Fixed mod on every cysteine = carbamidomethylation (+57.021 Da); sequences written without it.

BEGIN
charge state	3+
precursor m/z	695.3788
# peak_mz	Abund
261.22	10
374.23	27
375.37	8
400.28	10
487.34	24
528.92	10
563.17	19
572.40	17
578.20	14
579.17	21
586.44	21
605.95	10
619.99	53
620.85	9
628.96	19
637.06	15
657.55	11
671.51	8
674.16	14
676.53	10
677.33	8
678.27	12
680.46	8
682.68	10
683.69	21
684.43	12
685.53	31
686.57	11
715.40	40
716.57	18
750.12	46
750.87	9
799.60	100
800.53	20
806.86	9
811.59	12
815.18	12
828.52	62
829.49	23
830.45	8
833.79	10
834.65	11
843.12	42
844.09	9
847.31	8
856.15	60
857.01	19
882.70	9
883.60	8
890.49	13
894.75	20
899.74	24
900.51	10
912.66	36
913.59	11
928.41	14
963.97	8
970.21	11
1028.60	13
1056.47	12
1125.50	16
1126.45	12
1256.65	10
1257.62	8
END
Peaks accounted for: y2 +NK 261.22, y3 +L 374.23, y4 +L 487.34, y5 +V 586.44, y6 +E 715.40, y7 +I 828.52, y9 +SL 1028.60, y10 2+ +Q 579.17, y15 2+ 843.12, y16 2+ +L 899.74, b4 400.28, b9 928.41, b10 +Q 1056.47, b10 2+ 528.92, b12 +SL 1256.65, b12 2+ 628.96, b13 2+ +I 685.53, b14 2+ +E 750.12, b15 2+ +V 799.60, b16 2+ +L 856.15, b17 2+ +L 912.66, b11-H2O 1125.50, b12-H2O 2+ 619.99, b13-H2O 2+ 676.53, b11 2+ or b6 572.40, y3 13C 375.37, y6 13C 716.57, y7 13C 829.49, b11-H2O 13C 1126.45, b12 13C 1257.62
Hits: {"SAQLGDQDIQSLIEVLLNK": 0.99}
Error: -0.7 ppm
Bonds covered: 10 of 18
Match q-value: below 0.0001

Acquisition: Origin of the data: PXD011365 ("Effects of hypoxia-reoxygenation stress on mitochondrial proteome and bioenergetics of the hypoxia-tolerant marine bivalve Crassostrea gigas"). In terms of species, the sample is from Magallana gigas. Enzyme used for proteolysis: trypsin. Fragment masses are of low resolution, good to about 0.5 m/z.